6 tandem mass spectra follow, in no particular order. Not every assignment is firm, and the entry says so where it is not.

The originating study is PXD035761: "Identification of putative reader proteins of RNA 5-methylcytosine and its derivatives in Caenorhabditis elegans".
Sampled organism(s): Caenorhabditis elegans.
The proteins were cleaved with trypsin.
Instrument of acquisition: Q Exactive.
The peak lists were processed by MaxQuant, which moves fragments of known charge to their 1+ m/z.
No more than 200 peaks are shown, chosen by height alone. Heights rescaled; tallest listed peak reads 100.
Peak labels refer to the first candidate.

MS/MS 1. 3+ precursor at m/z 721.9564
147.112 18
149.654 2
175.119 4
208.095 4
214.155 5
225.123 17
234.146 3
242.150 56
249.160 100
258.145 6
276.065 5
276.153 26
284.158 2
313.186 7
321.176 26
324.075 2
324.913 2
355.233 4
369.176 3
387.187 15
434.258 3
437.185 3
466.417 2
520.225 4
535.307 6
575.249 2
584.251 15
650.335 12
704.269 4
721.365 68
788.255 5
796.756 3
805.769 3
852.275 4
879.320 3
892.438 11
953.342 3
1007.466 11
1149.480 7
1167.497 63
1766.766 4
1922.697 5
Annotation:
147.112 y1
214.155 a2
225.123 b2-NH3
242.150 b2
258.145 y2-H2O
276.153 y2
313.186 internal QLA
355.233 b3
387.187 y3-H2O
520.225 y4
788.255 y6
796.756 y13-H2O²⁺
805.769 y13²⁺
953.342 y16-NH3²⁺
1922.697 y16
Interpretation: LQLAQPDHDNEDDEDEEK with an aluminium ion in place of three protons (+23.958 Da) (unlocalised) (low)

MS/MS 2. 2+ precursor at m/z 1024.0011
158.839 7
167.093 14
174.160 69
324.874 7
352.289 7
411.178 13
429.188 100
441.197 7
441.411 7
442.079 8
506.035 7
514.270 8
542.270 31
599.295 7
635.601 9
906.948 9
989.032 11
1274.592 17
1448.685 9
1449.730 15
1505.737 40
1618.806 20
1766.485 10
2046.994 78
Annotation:
411.178 b3-H2O
429.188 b3
542.270 b4
599.295 b5
906.948 y16²⁺
1448.685 y13
1505.737 y14
1618.806 y15
2046.994 precursor
Interpretation: AYH[Carbamidomethyl]IGPPLAAESYLNMDK (low)

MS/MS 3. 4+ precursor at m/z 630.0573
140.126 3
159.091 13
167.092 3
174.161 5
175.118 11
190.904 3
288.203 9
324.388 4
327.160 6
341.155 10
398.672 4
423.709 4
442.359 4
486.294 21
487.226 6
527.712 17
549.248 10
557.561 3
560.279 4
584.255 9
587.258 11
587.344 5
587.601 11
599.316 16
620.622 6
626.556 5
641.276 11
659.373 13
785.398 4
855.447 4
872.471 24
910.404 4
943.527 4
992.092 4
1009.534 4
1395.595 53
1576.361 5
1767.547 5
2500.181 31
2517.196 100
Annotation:
175.118 y1
288.203 y2
341.155 b5²⁺
398.672 b6²⁺
487.226 b4
527.712 b8²⁺
549.248 b13³⁺
584.255 b9²⁺
587.258 b14³⁺
641.276 b10²⁺
659.373 y5
855.447 y7-NH3
1009.534 y8
1395.595 b11
2517.196 precursor
Interpretation: RSQDH[Carbamidomethyl]DEEINNLHNVIEELR (moderate)

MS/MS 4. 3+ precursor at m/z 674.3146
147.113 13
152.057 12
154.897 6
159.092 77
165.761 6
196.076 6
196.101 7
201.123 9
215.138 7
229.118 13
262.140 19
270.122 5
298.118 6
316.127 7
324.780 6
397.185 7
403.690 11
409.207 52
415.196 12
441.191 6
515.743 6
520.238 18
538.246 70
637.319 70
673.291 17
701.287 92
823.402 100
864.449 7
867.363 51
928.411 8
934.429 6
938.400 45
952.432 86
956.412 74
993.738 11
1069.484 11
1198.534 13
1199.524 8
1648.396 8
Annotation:
147.113 y1
159.092 imm. W
196.101 y3-H2O²⁺
201.123 a2
229.118 b2
262.140 y2
298.118 internal EW-H2O
316.127 internal EW
397.185 internal EWV-H2O
403.690 y6-NH3²⁺
409.207 y3
415.196 internal EWV
520.238 y4-H2O
538.246 y4
637.319 y5
673.291 a6
701.287 b6
823.402 y6
867.363 b8-H2O
928.411 a9
934.429 y7-H2O
938.400 b9-H2O
952.432 y7
956.412 b9
1069.484 b10
1198.534 b11
Interpretation: DLS[Formyl]HGYPSAIEWVEFDK (high)

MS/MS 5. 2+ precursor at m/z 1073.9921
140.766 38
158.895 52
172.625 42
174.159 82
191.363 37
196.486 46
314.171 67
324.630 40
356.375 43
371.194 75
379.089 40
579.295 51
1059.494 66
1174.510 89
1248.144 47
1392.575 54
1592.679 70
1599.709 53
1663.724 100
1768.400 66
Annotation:
314.171 internal AEI
371.194 b4
579.295 y4
1059.494 y8
1174.510 y9
1392.575 y11
1592.679 y13
1599.709 y14-CH4SO
1663.724 y14
Interpretation: AVAEIAAESMN[Deamidated]GYLM[Oxidation]FEQR (high)

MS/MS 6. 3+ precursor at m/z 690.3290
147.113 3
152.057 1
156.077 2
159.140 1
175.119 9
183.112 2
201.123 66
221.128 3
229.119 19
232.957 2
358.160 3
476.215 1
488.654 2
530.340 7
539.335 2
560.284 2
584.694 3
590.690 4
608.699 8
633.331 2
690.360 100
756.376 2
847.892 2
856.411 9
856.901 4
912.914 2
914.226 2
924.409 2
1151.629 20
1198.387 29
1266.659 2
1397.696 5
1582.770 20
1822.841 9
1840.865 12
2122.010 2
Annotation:
147.113 y1
201.123 a2
229.119 b2
358.160 b3
530.340 y5
756.376 y13²⁺
847.892 y15-NH3²⁺
856.411 y15²⁺
1151.629 y10
1266.659 y11
1397.696 y12
1582.770 y14
1822.841 y16-H2O
1840.865 y16
Interpretation: DLEEANMN[Deamidated]HENQLGGLRK (high)